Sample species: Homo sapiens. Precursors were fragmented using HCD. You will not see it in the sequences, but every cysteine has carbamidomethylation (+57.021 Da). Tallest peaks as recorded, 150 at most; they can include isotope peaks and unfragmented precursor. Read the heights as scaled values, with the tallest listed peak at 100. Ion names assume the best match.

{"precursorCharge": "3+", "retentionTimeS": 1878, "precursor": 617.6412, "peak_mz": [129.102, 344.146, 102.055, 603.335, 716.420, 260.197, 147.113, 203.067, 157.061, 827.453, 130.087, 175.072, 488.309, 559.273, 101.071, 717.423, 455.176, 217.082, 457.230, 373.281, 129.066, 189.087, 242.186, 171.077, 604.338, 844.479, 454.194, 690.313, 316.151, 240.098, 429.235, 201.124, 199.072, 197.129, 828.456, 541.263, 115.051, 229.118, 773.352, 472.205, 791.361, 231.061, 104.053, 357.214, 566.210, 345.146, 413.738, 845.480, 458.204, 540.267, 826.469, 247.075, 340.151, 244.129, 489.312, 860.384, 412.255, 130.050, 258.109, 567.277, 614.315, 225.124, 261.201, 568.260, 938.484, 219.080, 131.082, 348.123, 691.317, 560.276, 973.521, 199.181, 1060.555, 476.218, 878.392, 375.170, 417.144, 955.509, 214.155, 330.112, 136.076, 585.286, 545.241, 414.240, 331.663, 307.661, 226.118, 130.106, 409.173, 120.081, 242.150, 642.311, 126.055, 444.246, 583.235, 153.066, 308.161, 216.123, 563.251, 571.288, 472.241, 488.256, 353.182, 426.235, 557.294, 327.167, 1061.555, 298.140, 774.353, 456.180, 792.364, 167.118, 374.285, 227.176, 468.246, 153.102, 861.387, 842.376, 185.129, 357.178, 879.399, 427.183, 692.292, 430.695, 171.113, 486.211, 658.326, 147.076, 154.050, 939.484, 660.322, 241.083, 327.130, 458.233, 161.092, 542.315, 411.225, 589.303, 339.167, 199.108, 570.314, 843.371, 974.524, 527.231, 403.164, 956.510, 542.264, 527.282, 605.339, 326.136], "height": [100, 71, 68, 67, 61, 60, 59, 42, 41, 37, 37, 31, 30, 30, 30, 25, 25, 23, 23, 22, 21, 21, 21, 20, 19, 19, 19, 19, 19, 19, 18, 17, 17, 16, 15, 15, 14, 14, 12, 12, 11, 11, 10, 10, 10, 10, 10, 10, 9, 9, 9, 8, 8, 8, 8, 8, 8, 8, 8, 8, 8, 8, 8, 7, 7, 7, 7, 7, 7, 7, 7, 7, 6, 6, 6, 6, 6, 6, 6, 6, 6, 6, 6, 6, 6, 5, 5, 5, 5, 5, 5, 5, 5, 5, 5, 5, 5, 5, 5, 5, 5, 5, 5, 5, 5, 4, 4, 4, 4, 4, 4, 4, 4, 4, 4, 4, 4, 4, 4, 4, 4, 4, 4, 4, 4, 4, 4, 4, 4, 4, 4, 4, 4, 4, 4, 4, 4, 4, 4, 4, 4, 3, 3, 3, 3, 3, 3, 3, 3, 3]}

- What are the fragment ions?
  147.113 → y1
260.197 → y2
373.281 → y3
488.309 → y4
603.335 → y5
716.420 → y6
844.479 → y7
973.521 → y8
1060.555 → y9
203.067 → b2
316.151 → b3
444.246 → b4
559.273 → b5
690.313 → b6
791.361 → b7
878.392 → b8
129.102 → y1-H2O
130.087 → y1-NH3
242.186 → y2-H2O
826.469 → y7-H2O
827.453 → y7-NH3
413.738 → y7-H2O²⁺
955.509 → y8-H2O
298.140 → b3-H2O
426.235 → b4-H2O
541.263 → b5-H2O
773.352 → b7-H2O
860.384 → b8-H2O
430.695 → b8-H2O²⁺
175.072 → a2
161.092 → internal TS-CO
171.077 → internal TS-H2O
189.087 → internal TS
199.072 → internal SE-H2O
199.181 → internal IL-CO
201.124 → internal DL-CO
214.155 → internal QL-CO
217.082 → internal SE
219.080 → internal DM-CO
227.176 → internal IL
229.118 → internal DL
231.061 → internal DD
240.098 → internal EQ-H2O
242.150 → internal QL
244.129 → internal KD
247.075 → internal DM
258.109 → internal EQ
330.112 → internal DMT-H2O
344.146 → internal LDD
348.123 → internal DMT
357.178 → internal QLD
357.214 → internal DLK
375.170 → internal KDM
457.230 → internal LDDI
472.205 → internal QLDD
472.241 → internal DLKD
476.218 → internal KDMT
488.256 → internal LKDM
101.071 → Q immonium
102.055 → E immonium
104.053 → M immonium
130.106 → y1-H2O isotope
261.201 → y2 isotope
345.146 → internal LDD isotope
374.285 → y3 isotope
414.240 → y7-H2O²⁺ isotope
458.233 → internal LDDI isotope
489.312 → y4 isotope
542.264 → b5-H2O isotope
560.276 → b5 isotope
604.338 → y5 isotope
605.339 → y5 2nd isotope
691.317 → b6 isotope
717.423 → y6 isotope
774.353 → b7-H2O isotope
792.364 → b7 isotope
828.456 → y7-NH3 isotope
845.480 → y7 isotope
861.387 → b8-H2O isotope
879.399 → b8 isotope
956.510 → y8-H2O isotope
974.524 → y8 isotope
1061.555 → y9 isotope

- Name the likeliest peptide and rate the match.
  - SDLKDMTSEQLDDILK (99%)

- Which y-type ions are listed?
  y1, y2, y3, y4, y5, y6, y7, y8 and y9.

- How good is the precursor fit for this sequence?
  m/z calculated: 617.6399. Resulting error: +2.1 ppm.

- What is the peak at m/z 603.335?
  m/z 603.335 is due to y5, that is, the last 5 residues (DDILK), charge 1+.